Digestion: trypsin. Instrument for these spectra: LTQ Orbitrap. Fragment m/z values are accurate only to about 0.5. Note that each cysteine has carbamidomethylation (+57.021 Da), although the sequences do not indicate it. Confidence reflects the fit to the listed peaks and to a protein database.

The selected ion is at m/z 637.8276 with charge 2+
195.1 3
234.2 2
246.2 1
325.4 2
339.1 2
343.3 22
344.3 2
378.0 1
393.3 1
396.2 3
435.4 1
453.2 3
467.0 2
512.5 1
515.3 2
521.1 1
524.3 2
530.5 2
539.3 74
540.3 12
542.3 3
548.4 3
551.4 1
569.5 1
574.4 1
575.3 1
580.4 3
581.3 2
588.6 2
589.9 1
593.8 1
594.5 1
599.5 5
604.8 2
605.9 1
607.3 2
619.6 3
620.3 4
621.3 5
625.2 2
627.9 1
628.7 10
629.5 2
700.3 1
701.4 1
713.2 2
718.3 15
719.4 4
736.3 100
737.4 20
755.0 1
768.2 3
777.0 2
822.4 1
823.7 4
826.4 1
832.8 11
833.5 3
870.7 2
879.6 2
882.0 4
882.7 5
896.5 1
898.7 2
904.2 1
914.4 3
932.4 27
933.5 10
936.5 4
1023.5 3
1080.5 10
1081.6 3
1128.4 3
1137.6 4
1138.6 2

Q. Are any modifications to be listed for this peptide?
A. No reportable modification.

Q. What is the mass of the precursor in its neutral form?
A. Evaluating 2 × (m/z − 1.00728) gives 1273.641 Da.

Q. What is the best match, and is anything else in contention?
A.
  HGGSGGPADPVPVK, confident, 99%

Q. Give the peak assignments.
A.
y3 +PVK	343.3
y5 +PV	539.3
y9	879.6
y10 +G	936.5
y11 +S	1023.5
y12 +G	1080.5
y13 +G	1137.6
b2 +HG	195.1
b5 +GSG	396.2
b6 +G	453.2
b8 +PA	621.3
b9 +D	736.3
b11 +PV	932.4
b13 +PV	1128.4
b9-H2O	718.3
b11-H2O	914.4
p-H2O(2+)	628.7
y5+i	540.3
b9-H2O+i	719.4
b9+i	737.4
b11+i	933.5
y12+i	1081.6
y13+i	1138.6

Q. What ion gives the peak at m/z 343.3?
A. Peak m/z 343.3 -> y3: the last 3 residues (PVK), charge 1+.

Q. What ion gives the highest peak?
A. The signal at m/z 736.3 is annotated b9: the first 9 residues (HGGSGGPAD), charge 1+.